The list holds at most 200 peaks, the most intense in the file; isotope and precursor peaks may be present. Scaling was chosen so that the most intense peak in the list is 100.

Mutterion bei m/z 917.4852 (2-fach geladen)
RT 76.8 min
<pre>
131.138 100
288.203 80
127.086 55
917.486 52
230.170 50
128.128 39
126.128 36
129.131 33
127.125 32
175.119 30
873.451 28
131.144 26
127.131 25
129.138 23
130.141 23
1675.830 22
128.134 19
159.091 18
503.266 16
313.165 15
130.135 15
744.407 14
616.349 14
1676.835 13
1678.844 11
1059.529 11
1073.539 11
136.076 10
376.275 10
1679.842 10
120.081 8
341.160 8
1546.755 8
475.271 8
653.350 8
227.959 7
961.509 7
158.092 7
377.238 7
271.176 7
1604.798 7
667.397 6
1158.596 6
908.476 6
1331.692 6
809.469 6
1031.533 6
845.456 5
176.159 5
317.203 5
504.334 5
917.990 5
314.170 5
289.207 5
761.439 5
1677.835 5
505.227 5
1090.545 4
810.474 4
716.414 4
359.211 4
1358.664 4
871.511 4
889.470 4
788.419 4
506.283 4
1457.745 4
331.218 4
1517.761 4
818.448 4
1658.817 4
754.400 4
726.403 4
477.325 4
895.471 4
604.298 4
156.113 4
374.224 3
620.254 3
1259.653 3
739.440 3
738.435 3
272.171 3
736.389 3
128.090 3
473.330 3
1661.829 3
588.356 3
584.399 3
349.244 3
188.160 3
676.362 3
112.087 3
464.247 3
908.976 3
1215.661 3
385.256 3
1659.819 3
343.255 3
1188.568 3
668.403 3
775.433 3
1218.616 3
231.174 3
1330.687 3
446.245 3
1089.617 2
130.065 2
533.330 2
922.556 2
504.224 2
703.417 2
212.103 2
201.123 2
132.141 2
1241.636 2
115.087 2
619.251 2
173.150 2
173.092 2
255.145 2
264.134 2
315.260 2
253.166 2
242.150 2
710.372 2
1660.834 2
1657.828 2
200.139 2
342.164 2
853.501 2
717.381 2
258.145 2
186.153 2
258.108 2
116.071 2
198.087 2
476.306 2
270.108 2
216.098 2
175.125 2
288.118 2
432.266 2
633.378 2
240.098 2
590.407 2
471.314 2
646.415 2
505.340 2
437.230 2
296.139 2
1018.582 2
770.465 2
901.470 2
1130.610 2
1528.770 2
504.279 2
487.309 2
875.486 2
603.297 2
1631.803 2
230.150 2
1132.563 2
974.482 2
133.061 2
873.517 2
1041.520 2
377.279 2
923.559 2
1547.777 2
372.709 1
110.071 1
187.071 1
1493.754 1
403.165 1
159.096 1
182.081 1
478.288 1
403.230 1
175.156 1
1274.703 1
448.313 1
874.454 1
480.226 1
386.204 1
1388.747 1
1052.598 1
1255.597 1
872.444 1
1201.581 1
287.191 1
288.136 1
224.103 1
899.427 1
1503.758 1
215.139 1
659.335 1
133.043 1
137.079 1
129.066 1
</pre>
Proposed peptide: (+229.16)-SGELQEWVTATDIR [99%]
Modifications: a TMT 6/10/11-plex tag on the N-terminus; Monoisotopic mass: 1832.9471 Da; Share of listed intensity explained: 63%; Species: Drosophila melanogaster; Observed mass: 1832.956 Da; Stretches of unproven order: none
Fragment assignments: 175.119 y1; 288.203 y2; 403.230 y3; 504.279 y4; 676.362 y6; 775.433 y7; 961.509 y8; 1090.545 y9; 1218.616 y10; 1331.692 y11; 1517.761 y13; 317.203 b1; 374.224 b2; 503.266 b3; 616.349 b4; 744.407 b5; 873.451 b6; 1059.529 b7; 1158.596 b8; 1259.653 b9; 1330.687 b10; 1546.755 b12; 158.092 y1-17; 271.176 y2-17; 386.204 y3-17; 659.335 y6-17; 1201.581 y10-17; 726.403 b5-18; 1041.520 b7-18; 1241.636 b9-18; 475.271 a3; 588.356 a4; 716.414 a5; 845.456 a6; 1031.533 a7; 1130.610 a8; 908.476 prec-18^2; 917.486 prec^2; 173.092 internal TA; 187.071 internal GE; 201.123 internal VT; 240.098 internal QE-18; 242.150 internal LQ; 258.108 internal QE; 270.108 internal ATD-18; 288.118 internal ATD; 112.087 immonium R-17; 159.091 immonium W; 230.170 tag ion; 126.128 reporter; 127.125 reporter; 127.131 reporter; 128.128 reporter; 128.134 reporter; 129.131 reporter; 129.138 reporter; 130.135 reporter; 130.141 reporter; 131.138 reporter; 131.144 reporter; 132.141 reporter isotope; 159.096 y1-17 isotope; 231.174 tag ion isotope; 289.207 y2 isotope; 874.454 b6 isotope; 908.976 prec-18^2 isotope; 917.990 prec^2 isotope

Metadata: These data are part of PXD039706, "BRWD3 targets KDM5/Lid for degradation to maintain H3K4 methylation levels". The material is from Drosophila melanogaster. Sample details: material: embryos; time: 18-24 h after egg laying; extract: anti-HA immunoprecipitation; mixed conditions: BRWD3-HA IP and Oregon-R control IP, 3 replicates each. The sample was digested using trypsin. Run on Orbitrap Fusion, fragmented with HCD.